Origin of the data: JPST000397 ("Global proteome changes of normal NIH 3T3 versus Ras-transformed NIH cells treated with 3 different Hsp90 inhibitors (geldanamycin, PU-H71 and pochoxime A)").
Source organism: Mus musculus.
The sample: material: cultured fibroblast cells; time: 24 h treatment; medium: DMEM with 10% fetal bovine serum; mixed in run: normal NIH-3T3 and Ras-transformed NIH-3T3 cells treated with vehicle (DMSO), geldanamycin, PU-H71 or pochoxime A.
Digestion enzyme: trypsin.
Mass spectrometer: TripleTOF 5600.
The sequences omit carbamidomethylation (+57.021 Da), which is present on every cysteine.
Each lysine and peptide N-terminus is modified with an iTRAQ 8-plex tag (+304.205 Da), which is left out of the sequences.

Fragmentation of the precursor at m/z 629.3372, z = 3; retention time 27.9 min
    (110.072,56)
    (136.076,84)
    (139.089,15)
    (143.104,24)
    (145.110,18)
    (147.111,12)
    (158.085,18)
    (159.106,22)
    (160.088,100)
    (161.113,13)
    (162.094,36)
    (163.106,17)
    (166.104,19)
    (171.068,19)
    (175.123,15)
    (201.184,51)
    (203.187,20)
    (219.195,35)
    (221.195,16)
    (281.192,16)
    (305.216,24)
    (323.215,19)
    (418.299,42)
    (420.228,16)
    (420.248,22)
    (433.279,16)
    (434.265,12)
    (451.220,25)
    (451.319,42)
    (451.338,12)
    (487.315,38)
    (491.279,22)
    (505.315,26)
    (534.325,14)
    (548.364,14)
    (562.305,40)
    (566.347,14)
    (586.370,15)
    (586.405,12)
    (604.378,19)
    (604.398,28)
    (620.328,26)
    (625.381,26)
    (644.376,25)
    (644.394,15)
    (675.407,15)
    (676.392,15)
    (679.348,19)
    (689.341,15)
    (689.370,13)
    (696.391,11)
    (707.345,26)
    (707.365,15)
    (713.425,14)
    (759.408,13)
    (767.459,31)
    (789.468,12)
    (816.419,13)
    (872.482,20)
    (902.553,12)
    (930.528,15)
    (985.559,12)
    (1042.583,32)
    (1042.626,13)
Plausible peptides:
1. DAESHGLIDEQVLR (0.99)
Mods: only the fixed ones; Calculated mass: 1884.9848 Da; Mass error: +2.6 ppm; Intensity explained: 19%; Cleavages seen: 8 of 13; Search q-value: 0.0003; Order not fixed by the main ion series: D1-A2, E10-R14
Fragment ions: imm. H (110.072), b6 2+ (451.220), b2 (491.279), b3 (620.328), y5 (644.376), b4-H2O (689.341), y12-H2O 2+ (689.370), b4 (707.345), y6 (759.408), y7 (872.482), y8 (985.559), y9 (1042.583)